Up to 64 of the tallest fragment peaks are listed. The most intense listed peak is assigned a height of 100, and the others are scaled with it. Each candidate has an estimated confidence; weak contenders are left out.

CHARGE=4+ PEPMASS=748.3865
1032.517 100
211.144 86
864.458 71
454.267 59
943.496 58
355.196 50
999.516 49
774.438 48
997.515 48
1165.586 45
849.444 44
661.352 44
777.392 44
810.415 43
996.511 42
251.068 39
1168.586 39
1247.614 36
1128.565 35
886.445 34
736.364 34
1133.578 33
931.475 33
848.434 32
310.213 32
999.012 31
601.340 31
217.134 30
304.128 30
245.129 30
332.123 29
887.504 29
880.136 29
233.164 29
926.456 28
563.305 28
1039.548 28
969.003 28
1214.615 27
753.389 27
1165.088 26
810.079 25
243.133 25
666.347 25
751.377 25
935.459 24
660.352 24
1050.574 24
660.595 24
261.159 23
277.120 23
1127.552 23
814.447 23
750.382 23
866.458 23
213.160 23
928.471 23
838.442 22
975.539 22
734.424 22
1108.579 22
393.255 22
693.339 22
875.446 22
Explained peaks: y5 at 693.339; y7 +LE at 935.459; y8 +P at 1032.517; y9 +T at 1133.578; y10 +N at 1247.614; b7 at 751.377; b8 +L at 864.458; b10 +PF at 1108.579; b9-H2O at 943.496; precursor^3 at 997.515
Top candidate: KLHEDAGLPFFEIFVNTPLETC[Carbamidomethyl]EKR (confidence 90%)
Modifications: carbamidomethylation on C22
Error: +5.4 ppm
Explained intensity: 20%
Bond coverage: 8 of 24
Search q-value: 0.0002
Observed mass: 2989.517 Da
Residues the ladder does not order: K1-G7, P9-F10, F11-V15, L19-E20, T21-R25

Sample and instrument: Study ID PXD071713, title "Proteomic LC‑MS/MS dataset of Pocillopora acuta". Organism(s): Pocillopora acuta. Pools of 10 larvae extracted with TFA and neutralised with Tris, reduced (TCEP), alkylated (chloroacetamide), trypsin-digested and C18-desalted. NanoLC on CSH C18 with a 45 min gradient, Q Exactive HF, positive ESI, Top20 DDA. Sample details: material: whole larvae (pool of 10); time: planula larva. The proteins underwent trypsin digestion. Recorded with HCD fragmentation (instrument: Q Exactive HF).